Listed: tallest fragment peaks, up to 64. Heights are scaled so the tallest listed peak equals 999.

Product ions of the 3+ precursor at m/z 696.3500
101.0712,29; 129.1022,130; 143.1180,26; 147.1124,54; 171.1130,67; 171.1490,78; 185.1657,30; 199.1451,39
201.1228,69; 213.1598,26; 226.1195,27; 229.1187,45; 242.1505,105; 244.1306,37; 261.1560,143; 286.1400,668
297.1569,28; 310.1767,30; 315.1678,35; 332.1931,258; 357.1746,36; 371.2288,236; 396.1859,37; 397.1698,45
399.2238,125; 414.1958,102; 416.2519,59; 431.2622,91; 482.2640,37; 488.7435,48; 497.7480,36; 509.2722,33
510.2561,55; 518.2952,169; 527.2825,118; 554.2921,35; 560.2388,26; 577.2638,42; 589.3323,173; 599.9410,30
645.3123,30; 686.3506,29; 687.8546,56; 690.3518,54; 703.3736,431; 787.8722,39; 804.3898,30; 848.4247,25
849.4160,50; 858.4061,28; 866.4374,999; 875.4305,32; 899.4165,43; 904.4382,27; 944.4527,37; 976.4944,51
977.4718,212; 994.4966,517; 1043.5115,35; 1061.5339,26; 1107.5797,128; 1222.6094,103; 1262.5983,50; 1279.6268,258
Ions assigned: 994.50 y17++ | 129.10 y1-H2O | 171.15 a2 | 690.35 precursor-H2O+++ | 147.11 y1 | 787.87 y13++ | 199.15 b2 | 310.18 y2 | 101.07 imm(Q) | 904.44 y7
Possible sequences:
  VVNSIVENQEAYTSKDYK - 90%
Formula: C91H143N23O33; Monoisotopic mass: 2086.0219 Da; Matched intensity: 15%; Bonds covered: 6 of 17; Source protein: BD-FAE-like domain-containing protein (Celly_0506, F0RA12); Residues: 280-297; Precursor neutral mass: 2086.028 Da
Apparently also in the isolation window: IGDLQYNASVANK (2+), giving 171.11 b2 | 261.16 y2 | 286.14 b3 | 332.19 y3 | 399.22 b4 | 431.26 y4 | 518.30 y5 | 527.28 b5 | 589.33 y6 | 703.37 y7 | 804.39 b7 | 866.44 y8 | 875.43 b8 | 1061.53 b10 | 1107.58 y10 | 1222.61 y11 | 1279.63 y12

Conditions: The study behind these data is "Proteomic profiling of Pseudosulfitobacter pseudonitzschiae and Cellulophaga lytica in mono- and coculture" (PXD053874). Species in the dataset: Cellulophaga lytica and Pseudosulfitobacter pseudonitzschiae. Recorded for this sample: material: cells from agar colonies; medium: RMAR agar (1.2% agar). Digested with trypsin. Peptides were fragmented with HCD and the spectra were recorded on Orbitrap Exploris 480.